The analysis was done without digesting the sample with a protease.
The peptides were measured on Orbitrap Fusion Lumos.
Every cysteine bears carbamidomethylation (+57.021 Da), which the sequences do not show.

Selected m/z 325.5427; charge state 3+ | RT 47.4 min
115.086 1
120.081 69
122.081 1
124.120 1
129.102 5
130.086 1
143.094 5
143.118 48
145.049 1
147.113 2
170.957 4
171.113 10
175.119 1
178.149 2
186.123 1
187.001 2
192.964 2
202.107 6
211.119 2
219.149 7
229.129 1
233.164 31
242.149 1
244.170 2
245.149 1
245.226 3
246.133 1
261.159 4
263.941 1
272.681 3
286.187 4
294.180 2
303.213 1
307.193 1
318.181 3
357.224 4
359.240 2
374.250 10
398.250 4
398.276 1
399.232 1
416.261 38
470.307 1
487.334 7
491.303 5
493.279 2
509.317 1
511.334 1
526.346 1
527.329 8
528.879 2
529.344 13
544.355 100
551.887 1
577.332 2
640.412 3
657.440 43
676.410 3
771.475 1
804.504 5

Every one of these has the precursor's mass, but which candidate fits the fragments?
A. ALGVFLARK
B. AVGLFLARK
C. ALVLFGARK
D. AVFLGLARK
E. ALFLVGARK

Final answer: D, AVFLGLARK. Count of matched b and y ions: 6 for A, 7 for B, 4 for C, 11 for D and 4 for E.

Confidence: 99%
Labelled peaks: 544.355 = y5+, 120.081 = immonium F, 143.118 = a2+, 657.440 = y6+, 233.164 = int. FL-CO, 171.113 = b2+, 374.250 = y3+, 527.329 = y5-NH3+, 487.334 = y4+, 129.102 = y1-H2O+, 804.504 = y7+, 398.250 = int. GLAR, 357.224 = y3-NH3+, 286.187 = y2-NH3+, 261.159 = int. FL, 272.681 = y5++, 318.181 = b3+, 640.412 = y6-NH3+, 147.113 = y1+, 244.170 = y4++, 303.213 = y2+, 242.149 = int. GLA, 470.307 = y4-NH3+, 130.086 = y1-NH3+